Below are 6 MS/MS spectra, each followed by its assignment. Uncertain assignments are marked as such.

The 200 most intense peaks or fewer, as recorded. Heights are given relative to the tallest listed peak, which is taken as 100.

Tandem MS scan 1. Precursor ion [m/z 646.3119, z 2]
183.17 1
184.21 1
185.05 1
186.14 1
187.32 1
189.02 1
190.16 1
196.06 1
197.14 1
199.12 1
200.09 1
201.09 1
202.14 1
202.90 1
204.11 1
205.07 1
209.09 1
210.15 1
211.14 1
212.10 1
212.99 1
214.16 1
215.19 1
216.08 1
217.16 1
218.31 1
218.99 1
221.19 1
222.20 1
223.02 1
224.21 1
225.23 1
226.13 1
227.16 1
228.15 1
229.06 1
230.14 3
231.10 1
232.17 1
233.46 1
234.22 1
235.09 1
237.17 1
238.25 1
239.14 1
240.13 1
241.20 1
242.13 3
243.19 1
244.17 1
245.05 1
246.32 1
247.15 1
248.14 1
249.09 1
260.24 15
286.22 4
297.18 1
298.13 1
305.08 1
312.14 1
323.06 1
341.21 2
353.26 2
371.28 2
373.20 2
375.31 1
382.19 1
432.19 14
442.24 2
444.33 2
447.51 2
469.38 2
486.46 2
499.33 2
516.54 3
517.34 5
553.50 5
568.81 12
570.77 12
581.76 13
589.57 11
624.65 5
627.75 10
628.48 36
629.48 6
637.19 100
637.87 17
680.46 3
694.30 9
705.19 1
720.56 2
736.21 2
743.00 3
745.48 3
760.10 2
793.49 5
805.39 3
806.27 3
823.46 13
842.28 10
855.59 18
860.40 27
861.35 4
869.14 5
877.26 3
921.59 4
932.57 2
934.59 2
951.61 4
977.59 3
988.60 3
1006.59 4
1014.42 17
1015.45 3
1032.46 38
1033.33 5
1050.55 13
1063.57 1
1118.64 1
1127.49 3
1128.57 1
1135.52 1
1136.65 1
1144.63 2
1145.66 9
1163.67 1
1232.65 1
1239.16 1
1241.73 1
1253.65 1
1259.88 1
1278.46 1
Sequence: [Delta:H(2)C(2)]-EGQKEFDGDIK, 0.75; else something unlisted, 0.25
Interpreted peaks:
- 242.13: y2-H2O+
- 260.24: y2+
- 341.21: b3+
- 432.19: y4+
- 469.38: b4+
- 568.81: y10++
- 637.19: prec-H2O++
- 694.30: y6+
- 745.48: b6+
- 805.39: y7-H2O+
- 823.46: y7+
- 842.28: b7-H2O+
- 860.40: b7+
- 861.35: b7+ iso1
- 951.61: y8+
- 1014.42: b9-H2O+
- 1032.46: b9+
- 1033.33: b9+ iso1
- 1127.49: b10-H2O+
- 1128.57: b10-H2O+ iso1
- 1145.66: b10+

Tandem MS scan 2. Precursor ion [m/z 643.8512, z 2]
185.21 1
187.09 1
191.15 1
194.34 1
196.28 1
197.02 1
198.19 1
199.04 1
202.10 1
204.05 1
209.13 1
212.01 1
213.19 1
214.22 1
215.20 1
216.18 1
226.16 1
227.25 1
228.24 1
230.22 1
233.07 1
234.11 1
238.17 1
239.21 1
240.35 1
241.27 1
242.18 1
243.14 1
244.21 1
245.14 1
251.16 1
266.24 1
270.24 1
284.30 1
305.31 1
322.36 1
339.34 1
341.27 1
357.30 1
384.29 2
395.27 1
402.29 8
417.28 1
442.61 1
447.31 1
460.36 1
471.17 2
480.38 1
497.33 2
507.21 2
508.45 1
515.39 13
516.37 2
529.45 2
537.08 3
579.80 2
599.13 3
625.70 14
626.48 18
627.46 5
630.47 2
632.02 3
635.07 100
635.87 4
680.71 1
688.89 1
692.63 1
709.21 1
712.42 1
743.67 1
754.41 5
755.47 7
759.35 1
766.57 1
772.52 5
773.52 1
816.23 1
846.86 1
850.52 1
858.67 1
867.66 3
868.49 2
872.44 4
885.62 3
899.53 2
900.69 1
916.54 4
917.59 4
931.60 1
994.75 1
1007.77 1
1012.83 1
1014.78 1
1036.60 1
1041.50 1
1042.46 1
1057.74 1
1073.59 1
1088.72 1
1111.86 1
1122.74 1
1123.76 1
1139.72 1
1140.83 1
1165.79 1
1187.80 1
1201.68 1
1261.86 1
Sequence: QTGKEIDIPASK, 0.99
Interpreted peaks:
- 384.29: y4-H2O+
- 402.29: y4+
- 497.33: y5-H2O+
- 515.39: y5+
- 529.45: y10++
- 630.47: y6+
- 635.07: prec-H2O++
- 754.41: b7-H2O+
- 755.47: b7-NH3+
- 772.52: b7+
- 773.52: b7+ iso1
- 867.66: b8-H2O+
- 872.44: y8+
- 885.62: b8+

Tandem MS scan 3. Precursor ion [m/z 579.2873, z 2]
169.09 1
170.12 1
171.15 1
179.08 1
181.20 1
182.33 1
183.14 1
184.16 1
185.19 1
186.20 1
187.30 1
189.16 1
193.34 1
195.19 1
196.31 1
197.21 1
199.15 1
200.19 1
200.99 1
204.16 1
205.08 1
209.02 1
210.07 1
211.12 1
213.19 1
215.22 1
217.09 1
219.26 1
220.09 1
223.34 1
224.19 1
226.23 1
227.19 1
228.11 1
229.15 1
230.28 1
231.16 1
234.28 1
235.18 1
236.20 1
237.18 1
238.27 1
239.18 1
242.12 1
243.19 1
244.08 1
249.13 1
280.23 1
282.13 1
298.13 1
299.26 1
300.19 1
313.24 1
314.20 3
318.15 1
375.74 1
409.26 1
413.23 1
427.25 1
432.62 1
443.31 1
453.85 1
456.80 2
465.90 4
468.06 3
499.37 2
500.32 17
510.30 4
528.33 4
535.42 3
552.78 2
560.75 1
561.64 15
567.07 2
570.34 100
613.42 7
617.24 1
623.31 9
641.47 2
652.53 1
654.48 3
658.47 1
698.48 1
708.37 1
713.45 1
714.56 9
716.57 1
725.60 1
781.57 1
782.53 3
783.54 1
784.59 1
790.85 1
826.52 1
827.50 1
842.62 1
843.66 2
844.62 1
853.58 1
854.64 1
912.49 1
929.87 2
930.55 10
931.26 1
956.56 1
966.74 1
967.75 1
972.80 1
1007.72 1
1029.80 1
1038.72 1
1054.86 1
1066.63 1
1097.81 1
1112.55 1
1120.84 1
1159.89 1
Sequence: QVSETLGEER[Label:13C(6)15N(4)], 0.99
Interpreted peaks:
- 314.20: y2+
- 456.80: y8-H2O++
- 465.90: y8++
- 500.32: y4+
- 528.33: b5-NH3+
- 570.34: prec-H2O++
- 613.42: y5+
- 641.47: b6-NH3+
- 714.56: y6+
- 930.55: y8+

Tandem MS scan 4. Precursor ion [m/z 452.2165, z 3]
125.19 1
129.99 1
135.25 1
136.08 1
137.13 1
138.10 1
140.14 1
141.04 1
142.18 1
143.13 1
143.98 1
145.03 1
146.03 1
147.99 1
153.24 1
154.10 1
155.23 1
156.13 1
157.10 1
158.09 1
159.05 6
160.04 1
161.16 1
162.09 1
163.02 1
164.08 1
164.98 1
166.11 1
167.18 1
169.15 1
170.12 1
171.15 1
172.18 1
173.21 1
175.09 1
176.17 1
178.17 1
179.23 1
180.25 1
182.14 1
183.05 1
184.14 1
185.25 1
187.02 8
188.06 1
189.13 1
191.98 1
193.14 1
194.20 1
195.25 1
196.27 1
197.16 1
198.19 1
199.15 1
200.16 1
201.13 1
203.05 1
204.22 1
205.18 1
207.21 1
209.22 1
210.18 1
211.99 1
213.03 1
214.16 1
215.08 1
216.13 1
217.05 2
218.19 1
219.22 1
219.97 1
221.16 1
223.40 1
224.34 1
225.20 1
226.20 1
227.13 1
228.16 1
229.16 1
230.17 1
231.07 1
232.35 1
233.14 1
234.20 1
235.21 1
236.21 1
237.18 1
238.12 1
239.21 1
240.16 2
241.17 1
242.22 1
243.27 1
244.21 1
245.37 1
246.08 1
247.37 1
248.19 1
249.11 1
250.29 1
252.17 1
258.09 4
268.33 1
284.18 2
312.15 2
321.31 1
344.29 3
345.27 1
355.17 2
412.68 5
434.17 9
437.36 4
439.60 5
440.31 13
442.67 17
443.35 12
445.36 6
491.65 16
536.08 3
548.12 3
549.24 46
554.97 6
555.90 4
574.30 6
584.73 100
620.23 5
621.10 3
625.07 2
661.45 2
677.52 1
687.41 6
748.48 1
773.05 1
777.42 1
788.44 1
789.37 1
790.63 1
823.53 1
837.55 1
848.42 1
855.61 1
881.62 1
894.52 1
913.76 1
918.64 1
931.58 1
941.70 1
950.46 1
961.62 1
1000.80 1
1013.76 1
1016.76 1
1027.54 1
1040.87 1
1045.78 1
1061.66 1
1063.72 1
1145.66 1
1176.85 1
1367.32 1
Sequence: DAADSAPSFGDR[Label:13C(6)15N(4)]K[Label:13C(6)15N(2)], 0.99
Interpreted peaks:
- 159.05: a2+
- 187.02: b2+
- 258.09: b3+
- 412.68: y7++
- 491.65: y9++
- 549.24: y10++
- 584.73: y11++
- 620.23: y12++

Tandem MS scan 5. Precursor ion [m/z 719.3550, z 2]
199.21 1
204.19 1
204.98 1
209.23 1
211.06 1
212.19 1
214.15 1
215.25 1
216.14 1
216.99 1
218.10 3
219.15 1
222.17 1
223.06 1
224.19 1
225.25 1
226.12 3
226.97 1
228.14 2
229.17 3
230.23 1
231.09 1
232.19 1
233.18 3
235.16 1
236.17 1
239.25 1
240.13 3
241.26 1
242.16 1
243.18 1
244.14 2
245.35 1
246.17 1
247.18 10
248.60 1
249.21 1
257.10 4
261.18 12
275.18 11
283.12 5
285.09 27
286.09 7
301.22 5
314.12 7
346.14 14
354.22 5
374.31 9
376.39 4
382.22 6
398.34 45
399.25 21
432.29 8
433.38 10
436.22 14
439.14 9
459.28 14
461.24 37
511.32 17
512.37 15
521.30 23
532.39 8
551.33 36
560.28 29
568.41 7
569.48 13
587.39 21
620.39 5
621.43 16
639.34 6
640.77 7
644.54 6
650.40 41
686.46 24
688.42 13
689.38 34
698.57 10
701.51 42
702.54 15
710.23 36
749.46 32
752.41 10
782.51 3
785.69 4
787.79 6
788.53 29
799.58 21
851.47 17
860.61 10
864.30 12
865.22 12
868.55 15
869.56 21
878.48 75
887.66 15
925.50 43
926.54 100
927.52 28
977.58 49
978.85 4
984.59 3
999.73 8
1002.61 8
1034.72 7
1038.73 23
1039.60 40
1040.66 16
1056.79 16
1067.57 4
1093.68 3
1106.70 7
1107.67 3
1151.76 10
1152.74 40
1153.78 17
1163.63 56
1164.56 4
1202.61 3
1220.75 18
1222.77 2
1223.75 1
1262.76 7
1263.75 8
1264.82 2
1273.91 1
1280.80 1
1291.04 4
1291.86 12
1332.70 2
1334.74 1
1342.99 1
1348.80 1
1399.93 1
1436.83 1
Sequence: [Delta:H(2)C(2)]-FTGEVEVVDGGFR, 0.90
Interpreted peaks:
- 247.18: a2+
- 257.10: b2-H2O+
- 275.18: b2+
- 314.12: b3-H2O+
- 436.22: y4+
- 461.24: b4+
- 532.39: a5+
- 551.33: y5+
- 560.28: b5+
- 650.40: y6+
- 689.38: b6+
- 710.23: prec-H2O++
- 749.46: y7+
- 788.53: b7+
- 869.56: b8-H2O+
- 878.48: y8+
- 887.66: b8+
- 977.58: y9+
- 984.59: b9-H2O+
- 1002.61: b9+
- 1106.70: y10+
- 1107.67: y10+ iso1
- 1163.63: y11+
- 1164.56: y11+ iso1
- 1263.75: b12+
- 1264.82: b12+ iso1

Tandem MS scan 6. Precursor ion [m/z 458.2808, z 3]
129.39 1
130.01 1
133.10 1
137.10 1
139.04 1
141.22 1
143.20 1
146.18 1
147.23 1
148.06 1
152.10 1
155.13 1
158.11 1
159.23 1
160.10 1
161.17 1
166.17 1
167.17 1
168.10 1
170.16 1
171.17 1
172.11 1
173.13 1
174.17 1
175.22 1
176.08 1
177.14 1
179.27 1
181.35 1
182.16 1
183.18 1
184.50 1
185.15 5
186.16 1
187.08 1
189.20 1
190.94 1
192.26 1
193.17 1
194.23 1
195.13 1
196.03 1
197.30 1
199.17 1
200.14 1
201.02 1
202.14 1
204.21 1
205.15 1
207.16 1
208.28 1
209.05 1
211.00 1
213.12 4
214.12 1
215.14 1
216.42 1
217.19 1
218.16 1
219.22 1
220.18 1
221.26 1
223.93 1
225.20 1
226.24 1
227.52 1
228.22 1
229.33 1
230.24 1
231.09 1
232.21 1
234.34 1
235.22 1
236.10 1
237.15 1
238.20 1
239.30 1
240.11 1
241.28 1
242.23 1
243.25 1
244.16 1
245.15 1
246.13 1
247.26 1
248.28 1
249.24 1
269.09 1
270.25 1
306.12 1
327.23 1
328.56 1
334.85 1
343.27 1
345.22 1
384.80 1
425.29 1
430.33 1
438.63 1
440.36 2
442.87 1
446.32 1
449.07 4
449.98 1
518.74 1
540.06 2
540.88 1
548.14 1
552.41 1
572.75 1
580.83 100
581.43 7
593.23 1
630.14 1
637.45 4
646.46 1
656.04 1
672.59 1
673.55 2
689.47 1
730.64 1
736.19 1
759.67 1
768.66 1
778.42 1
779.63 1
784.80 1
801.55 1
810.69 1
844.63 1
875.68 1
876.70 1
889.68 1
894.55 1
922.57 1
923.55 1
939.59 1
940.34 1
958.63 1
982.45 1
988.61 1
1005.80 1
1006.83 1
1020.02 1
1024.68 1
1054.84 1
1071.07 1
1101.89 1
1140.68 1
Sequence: VIGGGLPVGAFGGK[Label:13C(6)15N(2)]K[Label:13C(6)15N(2)], 0.60; else something unlisted, 0.40
Interpreted peaks:
- 185.15: a2+
- 213.12: b2+
- 580.83: y13++
- 637.45: y14++

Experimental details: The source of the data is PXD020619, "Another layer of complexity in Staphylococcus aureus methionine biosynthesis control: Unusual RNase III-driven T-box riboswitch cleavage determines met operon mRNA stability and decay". The biological source of the sample is Staphylococcus aureus subsp. aureus str. Newman. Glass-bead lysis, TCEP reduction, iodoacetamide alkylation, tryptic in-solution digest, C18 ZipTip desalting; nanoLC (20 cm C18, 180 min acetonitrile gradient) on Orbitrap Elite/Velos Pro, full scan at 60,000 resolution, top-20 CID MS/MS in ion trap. Protease for the digest: trypsin. Low-resolution MS/MS; allow 0.5 m/z on fragment masses.